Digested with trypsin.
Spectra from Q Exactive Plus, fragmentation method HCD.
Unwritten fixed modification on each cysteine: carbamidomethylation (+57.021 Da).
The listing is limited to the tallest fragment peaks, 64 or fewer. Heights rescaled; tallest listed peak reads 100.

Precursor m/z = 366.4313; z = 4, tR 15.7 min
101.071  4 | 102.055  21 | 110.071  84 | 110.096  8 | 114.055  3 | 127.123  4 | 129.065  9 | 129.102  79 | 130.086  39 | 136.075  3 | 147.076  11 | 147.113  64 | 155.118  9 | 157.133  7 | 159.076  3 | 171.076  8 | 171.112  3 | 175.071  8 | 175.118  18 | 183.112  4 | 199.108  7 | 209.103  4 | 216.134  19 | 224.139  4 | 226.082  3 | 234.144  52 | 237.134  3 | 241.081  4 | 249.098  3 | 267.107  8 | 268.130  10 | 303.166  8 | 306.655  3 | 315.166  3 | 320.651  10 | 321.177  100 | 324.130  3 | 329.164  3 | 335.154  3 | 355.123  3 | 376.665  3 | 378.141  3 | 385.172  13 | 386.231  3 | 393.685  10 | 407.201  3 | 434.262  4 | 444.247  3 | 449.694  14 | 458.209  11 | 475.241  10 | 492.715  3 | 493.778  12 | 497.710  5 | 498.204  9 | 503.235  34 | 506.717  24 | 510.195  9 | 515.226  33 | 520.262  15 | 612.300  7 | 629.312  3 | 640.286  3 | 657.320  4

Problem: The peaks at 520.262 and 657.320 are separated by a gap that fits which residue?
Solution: Observed 137.058, residue mass 137.059, matched to histidine (H).

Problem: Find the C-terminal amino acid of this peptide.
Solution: Lysine (K).

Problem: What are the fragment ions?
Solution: 147.113: y1 +K, 234.144: y2 +S, 321.177: y3 +S, 434.262: y4 +I, 155.118: b1 +[Delta:H(2)C(2)]-K, 520.262: b4 +NNH, 657.320: b5 +H, 329.164: b5++, 393.685: b6++ +E, 458.209: b7++ +E, 515.226: b8++ +N, 129.102: y1-H2O, 130.086: y1-NH3, 216.134: y2-H2O, 303.166: y3-H2O, 503.235: b4-NH3, 320.651: b5-NH3++, 385.172: b6-NH3++, 449.694: b7-NH3++, 506.717: b8-NH3++, 127.123: a1, 147.076: int SS-CO, 175.071: int SS, 249.098: int HE-H2O, 267.107: int HE, 315.166: int NIS, 510.195: int HEEN, 102.055: imm(E), 110.071: imm(H)

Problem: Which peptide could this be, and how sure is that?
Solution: [Delta:H(2)C(2)]-KNNHHEENISSK (confidence 90%)